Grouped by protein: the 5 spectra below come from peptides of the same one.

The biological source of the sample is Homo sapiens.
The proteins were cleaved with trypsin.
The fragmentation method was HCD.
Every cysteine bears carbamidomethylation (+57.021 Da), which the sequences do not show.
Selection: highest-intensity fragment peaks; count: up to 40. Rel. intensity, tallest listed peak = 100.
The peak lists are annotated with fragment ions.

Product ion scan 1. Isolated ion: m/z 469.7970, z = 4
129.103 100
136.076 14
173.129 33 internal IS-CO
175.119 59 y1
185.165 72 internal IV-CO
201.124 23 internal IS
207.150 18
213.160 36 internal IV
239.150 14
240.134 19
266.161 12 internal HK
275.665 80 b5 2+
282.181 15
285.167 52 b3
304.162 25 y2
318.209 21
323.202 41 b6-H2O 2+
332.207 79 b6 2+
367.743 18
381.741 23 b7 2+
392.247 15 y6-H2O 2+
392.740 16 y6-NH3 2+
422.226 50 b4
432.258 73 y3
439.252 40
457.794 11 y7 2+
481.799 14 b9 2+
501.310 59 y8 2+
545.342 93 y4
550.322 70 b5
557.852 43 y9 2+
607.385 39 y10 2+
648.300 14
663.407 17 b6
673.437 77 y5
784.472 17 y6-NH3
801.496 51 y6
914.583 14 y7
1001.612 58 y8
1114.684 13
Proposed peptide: GARHKIVISIQKLKER (confidence 0.99)

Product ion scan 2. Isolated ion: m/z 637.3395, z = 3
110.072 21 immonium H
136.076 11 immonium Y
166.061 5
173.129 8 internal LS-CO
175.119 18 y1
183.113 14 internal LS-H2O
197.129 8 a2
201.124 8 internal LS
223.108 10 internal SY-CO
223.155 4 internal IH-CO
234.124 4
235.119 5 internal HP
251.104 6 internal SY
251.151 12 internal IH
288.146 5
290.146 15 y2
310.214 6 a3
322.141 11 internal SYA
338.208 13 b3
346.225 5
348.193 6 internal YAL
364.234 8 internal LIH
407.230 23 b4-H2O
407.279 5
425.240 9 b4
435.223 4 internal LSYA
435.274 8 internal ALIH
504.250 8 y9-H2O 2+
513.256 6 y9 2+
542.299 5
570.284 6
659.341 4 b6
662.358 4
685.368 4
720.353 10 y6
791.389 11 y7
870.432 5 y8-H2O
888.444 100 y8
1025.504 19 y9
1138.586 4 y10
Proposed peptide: [Gln->pyro-Glu]-QLLSYALIHPATSLEDR (confidence 0.99)

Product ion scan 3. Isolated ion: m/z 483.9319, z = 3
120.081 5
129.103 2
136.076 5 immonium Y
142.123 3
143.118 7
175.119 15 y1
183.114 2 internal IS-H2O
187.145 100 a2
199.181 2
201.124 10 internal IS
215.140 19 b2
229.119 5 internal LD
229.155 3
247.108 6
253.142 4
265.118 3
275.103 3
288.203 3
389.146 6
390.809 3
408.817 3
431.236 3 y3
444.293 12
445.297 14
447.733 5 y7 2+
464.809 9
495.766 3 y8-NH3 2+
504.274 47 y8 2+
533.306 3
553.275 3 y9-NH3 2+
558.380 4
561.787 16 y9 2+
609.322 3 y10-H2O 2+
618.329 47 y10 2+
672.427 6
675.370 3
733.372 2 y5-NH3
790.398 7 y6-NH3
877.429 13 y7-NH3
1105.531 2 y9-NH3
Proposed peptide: TLLDISGYRQQR (confidence 0.99)

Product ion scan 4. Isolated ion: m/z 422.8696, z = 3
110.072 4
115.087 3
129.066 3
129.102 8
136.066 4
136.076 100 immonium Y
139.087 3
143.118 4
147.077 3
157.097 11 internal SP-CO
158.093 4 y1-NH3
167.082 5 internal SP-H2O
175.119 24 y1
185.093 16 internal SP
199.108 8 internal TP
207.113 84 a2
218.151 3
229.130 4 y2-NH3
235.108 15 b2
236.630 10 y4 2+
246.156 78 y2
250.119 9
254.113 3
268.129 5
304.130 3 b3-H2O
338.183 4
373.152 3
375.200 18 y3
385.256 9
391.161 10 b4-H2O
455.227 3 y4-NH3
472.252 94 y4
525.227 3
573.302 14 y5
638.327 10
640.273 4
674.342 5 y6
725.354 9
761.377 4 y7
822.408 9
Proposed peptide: AYSSPSTTPEAR (confidence 0.99)

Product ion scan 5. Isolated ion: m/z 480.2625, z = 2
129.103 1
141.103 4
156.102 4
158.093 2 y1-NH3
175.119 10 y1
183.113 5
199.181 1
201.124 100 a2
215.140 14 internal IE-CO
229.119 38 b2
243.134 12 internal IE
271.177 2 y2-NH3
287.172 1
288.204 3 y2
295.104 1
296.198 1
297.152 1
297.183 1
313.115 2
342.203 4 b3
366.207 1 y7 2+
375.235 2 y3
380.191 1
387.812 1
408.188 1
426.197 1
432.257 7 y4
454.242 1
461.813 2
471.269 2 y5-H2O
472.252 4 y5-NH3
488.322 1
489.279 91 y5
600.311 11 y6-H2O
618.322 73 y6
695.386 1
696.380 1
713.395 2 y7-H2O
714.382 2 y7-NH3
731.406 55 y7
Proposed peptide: DIIEGGSLR (confidence 0.99)

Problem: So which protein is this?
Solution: Protein Smaug homolog 1 (SAMD4A, Q9UPU9).

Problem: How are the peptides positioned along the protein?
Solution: QLLSYALIHPATSLEDR (124-140), GARHKIVISIQKLKER (368-383), DIIEGGSLR (393-401), AYSSPSTTPEAR (417-428), TLLDISGYRQQR (560-571).

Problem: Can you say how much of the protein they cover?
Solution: The covered part amounts to 66 of 718 residues (9%).